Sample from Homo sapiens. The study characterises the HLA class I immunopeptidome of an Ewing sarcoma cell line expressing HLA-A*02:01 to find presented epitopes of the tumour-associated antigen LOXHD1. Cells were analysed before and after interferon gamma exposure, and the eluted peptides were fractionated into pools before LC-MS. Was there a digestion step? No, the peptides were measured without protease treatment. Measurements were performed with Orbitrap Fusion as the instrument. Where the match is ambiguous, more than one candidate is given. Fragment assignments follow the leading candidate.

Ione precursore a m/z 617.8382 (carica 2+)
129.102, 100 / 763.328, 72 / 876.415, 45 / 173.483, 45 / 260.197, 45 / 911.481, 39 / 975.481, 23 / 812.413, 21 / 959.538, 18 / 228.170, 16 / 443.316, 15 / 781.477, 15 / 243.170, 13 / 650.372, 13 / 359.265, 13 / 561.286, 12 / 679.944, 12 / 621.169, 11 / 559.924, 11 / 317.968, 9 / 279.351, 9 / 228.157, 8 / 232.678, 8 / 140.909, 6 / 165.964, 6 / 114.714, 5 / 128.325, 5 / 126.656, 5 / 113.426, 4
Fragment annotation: y_2 (260.197), y_3 (359.265), y_9 (959.538), b_7 (763.328), b_8 (876.415), b_9 (975.481), y_2-17 (243.170), b_8-64 (812.413), b_9-64 (911.481)
Candidate: KM(ox)ATADEIVKL (probable)
Calculated mass: 1233.6639 Da
Explained intensity: 48%
Bond coverage: 4 of 10
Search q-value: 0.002
Protein's organism: Homo sapiens
Neutral mass: 1233.662 Da
Order not shown by the fragments: K1-M2, A3-E7, K10-L11